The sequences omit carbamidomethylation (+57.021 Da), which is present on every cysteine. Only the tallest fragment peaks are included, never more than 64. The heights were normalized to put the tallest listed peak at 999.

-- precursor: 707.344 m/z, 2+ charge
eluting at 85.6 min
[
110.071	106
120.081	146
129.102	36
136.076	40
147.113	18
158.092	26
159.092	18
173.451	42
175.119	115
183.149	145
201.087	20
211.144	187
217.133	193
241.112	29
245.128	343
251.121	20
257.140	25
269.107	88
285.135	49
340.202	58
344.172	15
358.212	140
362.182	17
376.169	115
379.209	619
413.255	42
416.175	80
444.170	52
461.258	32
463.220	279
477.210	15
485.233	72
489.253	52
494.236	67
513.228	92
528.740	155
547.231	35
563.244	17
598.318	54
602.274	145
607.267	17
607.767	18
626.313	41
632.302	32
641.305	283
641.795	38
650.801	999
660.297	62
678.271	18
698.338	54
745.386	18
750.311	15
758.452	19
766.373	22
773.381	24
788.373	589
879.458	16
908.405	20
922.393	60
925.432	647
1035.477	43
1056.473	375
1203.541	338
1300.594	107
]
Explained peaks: immonium H at 110.071, immonium F at 120.081, y1-17 at 158.092, y1 at 175.119, a2 at 183.149, b2 at 211.144, internal PF-28 at 217.133, internal MH-28 at 241.112, internal PF at 245.128, internal HF-28 at 257.140, internal MH at 269.107, internal HF at 285.135, b3-18 at 340.202, b3 at 358.212, y3-17 at 362.182, internal PFM at 376.169, y3 at 379.209, internal FMH at 416.175, a4 at 461.258, y7^2 at 463.220, y4-17 at 477.210, b4 at 489.253, y4 at 494.236, internal PFMH at 513.228, y8^2 at 528.740, internal HFFD at 547.231, internal FMHF at 563.244, a5 at 598.318, y9^2 at 602.274, b5 at 626.313, y5 at 641.305, y10-18^2 at 641.795, y10^2 at 650.801, internal PFMHF at 660.297, prec-18^2 at 698.338, a6 at 745.386, b6 at 773.381, y6 at 788.373, y7-17 at 908.405, y7 at 925.432, b8 at 1035.477, y8 at 1056.473, y9 at 1203.541, y10 at 1300.594
Peptide call: IPFMHFFDGFR (99%)
Mods: none
Elemental formula: C70H92N16O14S
Calculated mass: 1412.6700 Da
Intensity explained: 92%
Cleavages seen: 9 of 10
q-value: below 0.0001
Organism: Sulfurospirillum multivorans
Observed mass: 1412.673 Da
Residues whose order the peaks leave open: G9-F10

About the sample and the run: The study covers Sulfurospirillum multivorans and Sulfurospirillum cavolei NBRC 109482. Sample details: material: cells; extract: crude extract, short SDS gel cleanup. Cleavage enzyme: trypsin. For these measurements the instrument was Orbitrap Fusion and fragmentation was done by HCD.